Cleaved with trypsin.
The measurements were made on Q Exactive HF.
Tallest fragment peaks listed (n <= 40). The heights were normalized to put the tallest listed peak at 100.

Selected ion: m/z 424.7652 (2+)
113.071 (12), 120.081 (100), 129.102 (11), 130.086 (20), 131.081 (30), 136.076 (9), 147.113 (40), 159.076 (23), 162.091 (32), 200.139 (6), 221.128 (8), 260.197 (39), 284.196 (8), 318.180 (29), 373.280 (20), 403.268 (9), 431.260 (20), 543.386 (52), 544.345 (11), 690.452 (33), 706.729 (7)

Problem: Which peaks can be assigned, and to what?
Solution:
y1+ +K: 147.113
y2+ +L: 260.197
y3+ +I: 373.280
y5+ +GI: 543.386
y6+ +F: 690.452
b2+ +GT: 159.076
y1-H2O+: 129.102
y1-NH3+: 130.086
a2+: 131.081
internal GII: 284.196
internal FGI: 318.180
immonium F: 120.081

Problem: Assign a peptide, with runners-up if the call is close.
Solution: GTFGIILK (confidence 99%)

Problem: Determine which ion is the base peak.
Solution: Peak m/z 120.081 -> immonium F: the immonium ion of phenylalanine.

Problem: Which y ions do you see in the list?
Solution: y1, y2, y3, y5 and y6.

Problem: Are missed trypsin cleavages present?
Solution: Count: 0.